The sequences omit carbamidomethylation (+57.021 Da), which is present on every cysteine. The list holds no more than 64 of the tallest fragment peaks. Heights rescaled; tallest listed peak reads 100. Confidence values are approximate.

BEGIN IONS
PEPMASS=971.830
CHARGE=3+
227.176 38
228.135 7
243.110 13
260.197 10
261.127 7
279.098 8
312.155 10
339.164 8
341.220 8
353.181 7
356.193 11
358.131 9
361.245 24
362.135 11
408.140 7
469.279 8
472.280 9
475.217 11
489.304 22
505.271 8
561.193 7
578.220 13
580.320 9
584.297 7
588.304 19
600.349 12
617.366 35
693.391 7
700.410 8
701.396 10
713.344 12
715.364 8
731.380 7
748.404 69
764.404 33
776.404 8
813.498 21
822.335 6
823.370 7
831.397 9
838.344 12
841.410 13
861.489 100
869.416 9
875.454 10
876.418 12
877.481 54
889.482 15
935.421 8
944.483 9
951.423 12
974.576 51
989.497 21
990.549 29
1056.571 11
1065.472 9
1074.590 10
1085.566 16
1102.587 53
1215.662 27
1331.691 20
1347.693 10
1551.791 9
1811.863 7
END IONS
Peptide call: LLYDT[Formyl]LQNILM[Oxidation]GYDNQIIMQQTLK
Conf.: 0.90
Modified residues: formylation on T5 and oxidation on M11 | Elemental formula: C129H209N31O41S2 | Matched intensity: 59% | Backbone bonds with an ion: 16 of 23 | Source protein: Biotin carboxylase (SMACR_09567, A0A8S8ZG96) | Protein positions: 796-819 | Protein's organism: Sordaria macrospora | Neutral mass: 2912.468 Da | Stretches of unproven order: Y3-D4, T5-Q7, G12-Y13, D14-N15, L23-K24
Peak labels: b2+ (227.176), int(NI) (228.135), int(QN) (243.110), y2+ (260.197), int(LM[Oxidation]) (261.127), int(YD) (279.098), int(NIL) (341.220), int(LQN) (356.193), y3+ (361.245), int(YDT[Formyl]) (408.140), int(LQNI) (469.279), y4-NH3+ (472.280), y4+ (489.304), b4+ (505.271), y5+ (617.366), y6-NH3+ (731.380), y6+ (748.404), y13++ (776.404), y14-NH3++ (841.410), y7+ (861.489), b7+ (875.454), y8+ (974.576), b8+ (989.497), a9+ (1074.590), b9-NH3+ (1085.566), b9+ (1102.587), b10+ (1215.662), y11+ (1331.691), y13+ (1551.791), b15+ (1811.863)

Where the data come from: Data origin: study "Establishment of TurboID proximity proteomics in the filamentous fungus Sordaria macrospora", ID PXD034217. Taxon: Sordaria macrospora. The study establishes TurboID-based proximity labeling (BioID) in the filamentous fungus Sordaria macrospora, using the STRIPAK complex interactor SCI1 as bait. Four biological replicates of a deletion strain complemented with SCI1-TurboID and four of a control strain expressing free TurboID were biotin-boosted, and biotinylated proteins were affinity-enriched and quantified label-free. Sample details: material: mycelium; medium: Sordaria Westergaard's medium with 50 nM biotin and 40 mg/L arginine; time: 4 days growth; treatment: biotin boost 10 µM, 30 min; extract: biotin affinity purification (Strep-Tactin). Proteins were proteolysed with trypsin. Spectra were acquired on Q Exactive HF. Fragment m/z values are singly charged equivalents where a charge could be assigned, and as recorded otherwise.